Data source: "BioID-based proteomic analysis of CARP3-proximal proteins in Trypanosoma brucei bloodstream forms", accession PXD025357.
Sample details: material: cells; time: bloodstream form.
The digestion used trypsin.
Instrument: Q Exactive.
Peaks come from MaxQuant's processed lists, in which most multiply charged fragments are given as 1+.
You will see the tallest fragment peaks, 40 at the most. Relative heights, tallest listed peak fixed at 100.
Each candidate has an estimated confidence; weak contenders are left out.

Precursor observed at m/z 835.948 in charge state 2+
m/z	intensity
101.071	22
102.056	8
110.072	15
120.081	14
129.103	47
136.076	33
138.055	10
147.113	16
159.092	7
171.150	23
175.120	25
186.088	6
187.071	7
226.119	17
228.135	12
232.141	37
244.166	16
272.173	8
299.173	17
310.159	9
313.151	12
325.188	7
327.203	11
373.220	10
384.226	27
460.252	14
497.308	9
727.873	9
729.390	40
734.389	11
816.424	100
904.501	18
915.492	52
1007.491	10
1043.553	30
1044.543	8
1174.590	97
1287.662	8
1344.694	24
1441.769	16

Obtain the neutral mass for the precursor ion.
Applying (m/z − 1.00728) × 2 yields 1669.881 Da.

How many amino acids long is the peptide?
16 residues long.

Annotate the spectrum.
imm. Q (101.071) | a2 (171.150) | y1 (175.120) | int QG (186.088) | int VQ (228.135) | int QGI (299.173) | b3 (327.203) | y3 (373.220) | b4 (384.226) | b5 (497.308) | y14-H2O^2 (727.873) | y7 (729.390) | y8 (816.424) | y9 (915.492) | y10 (1043.553) | y11 (1174.590) | y12 (1287.662) | y13 (1344.694)

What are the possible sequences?
VVQGIMQVSPTSAPTR
Est. probability: 98%

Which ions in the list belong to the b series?
b3, b4 and b5.

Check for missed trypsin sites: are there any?
Count: 0.

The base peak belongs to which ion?
m/z 816.424 corresponds to y8, i.e. the last 8 residues (SPTSAPTR), charge 1+.

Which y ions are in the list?
y1, y3, y7, y8, y9, y10, y11, y12 and y13.